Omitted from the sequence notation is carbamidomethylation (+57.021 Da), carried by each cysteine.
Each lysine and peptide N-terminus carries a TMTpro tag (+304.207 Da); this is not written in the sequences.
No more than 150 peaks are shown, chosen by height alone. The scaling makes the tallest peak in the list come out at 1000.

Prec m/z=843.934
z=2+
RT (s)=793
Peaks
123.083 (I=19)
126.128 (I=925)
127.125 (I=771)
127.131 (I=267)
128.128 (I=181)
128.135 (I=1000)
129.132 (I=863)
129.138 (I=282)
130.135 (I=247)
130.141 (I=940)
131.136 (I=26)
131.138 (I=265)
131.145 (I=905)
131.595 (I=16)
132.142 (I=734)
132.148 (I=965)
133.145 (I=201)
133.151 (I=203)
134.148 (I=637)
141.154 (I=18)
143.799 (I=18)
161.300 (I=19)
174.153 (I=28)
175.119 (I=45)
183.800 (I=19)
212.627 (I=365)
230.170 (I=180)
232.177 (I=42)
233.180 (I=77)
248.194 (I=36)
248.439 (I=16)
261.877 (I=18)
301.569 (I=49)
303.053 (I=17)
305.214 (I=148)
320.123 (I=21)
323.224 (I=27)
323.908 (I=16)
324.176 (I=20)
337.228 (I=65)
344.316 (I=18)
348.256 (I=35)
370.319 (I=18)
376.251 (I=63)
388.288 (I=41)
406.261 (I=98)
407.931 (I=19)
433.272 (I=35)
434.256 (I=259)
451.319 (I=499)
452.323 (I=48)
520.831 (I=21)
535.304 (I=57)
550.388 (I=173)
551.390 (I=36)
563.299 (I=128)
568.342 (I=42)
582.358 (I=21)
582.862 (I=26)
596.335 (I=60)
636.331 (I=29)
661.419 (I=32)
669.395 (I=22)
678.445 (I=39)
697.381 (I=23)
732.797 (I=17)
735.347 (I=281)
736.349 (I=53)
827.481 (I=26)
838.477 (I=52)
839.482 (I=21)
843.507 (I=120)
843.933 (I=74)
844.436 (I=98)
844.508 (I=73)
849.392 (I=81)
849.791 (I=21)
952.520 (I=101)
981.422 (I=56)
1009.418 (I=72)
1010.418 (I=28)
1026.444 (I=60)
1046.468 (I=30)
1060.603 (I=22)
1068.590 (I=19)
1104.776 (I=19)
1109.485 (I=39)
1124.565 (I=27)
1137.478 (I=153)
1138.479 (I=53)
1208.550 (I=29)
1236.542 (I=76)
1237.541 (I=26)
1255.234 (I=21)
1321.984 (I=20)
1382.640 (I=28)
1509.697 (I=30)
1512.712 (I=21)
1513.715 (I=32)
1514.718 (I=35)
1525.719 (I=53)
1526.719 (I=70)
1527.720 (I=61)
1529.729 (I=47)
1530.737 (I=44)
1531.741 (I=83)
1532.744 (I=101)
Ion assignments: y1+ at 451.319, y2+ at 550.388, y3+ at 678.445, y4+ at 838.477, y5+ at 952.520, y7+ at 1124.565, b1+ at 434.256, b2+ at 563.299, b4+ at 735.347, b5+ at 849.392, b6+ at 1009.418, b7+ at 1137.478, b8+ at 1236.542, y3-NH3+ at 661.419, a1+ at 406.261, a2+ at 535.304, a6+ at 981.422, a7+ at 1109.485, a8+ at 1208.550, precursor++ at 843.933, cleaved tag at 305.214, reporter ion at 126.128, reporter ion at 127.125, reporter ion at 127.131, reporter ion at 128.128, reporter ion at 128.135, reporter ion at 129.132, reporter ion at 129.138, reporter ion at 130.135, reporter ion at 130.141, reporter ion at 131.136, reporter ion at 131.138, reporter ion at 131.145, reporter ion at 132.142, reporter ion at 132.148, reporter ion at 133.145, reporter ion at 133.151, reporter ion at 134.148, y1+ isotope at 452.323, y2+ isotope at 551.390, b4+ isotope at 736.349, y4+ isotope at 839.482, precursor++ isotope at 844.436, b6+ isotope at 1010.418, b7+ isotope at 1138.479, b8+ isotope at 1237.541
Suggested sequence: EEGDNCQVK
Match confidence: 0.99
Modified residues: only the fixed ones; Elemental formula: C57[13C]14H117N15[15N]4O25S; Theoretical neutral mass: 1685.8540 Da; Explained intensity: 82%; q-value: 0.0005; Protein match: Cation-independent mannose-6-phosphate receptor (Igf2r, G3V824); Neutral mass: 1685.853 Da; Residues whose order the peaks leave open: G3-D4

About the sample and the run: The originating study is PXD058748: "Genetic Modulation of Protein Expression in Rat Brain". Species of origin: Rattus norvegicus. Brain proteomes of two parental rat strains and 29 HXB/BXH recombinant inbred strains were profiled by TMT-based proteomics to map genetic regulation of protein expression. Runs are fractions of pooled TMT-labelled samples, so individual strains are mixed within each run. Sample conditions: material: whole brain. Proteins were proteolysed with trypsin. Spectra were recorded on Orbitrap Fusion using HCD fragmentation.